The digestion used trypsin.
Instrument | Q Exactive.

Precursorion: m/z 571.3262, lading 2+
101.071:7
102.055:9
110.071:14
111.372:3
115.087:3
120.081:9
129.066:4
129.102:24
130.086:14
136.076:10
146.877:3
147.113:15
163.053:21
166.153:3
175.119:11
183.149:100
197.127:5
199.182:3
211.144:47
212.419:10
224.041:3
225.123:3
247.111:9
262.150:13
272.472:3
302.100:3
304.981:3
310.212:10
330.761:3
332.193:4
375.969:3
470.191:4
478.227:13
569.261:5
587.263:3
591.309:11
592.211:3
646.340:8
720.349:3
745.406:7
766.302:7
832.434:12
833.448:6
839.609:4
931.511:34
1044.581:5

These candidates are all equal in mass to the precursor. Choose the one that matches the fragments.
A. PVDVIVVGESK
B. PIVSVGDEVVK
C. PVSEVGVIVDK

B (PIVSVGDEVVK).

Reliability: 0.99
Ion assignments: imm. E at 102.055, y1-H2O at 129.102, y1-NH3 at 130.086, y1 at 147.113, a2 at 183.149, b2 at 211.144, internal GDE at 302.100, b3 at 310.212, y6 at 646.340, y7 at 745.406, y8 at 832.434, y9 at 931.511, y10 at 1044.581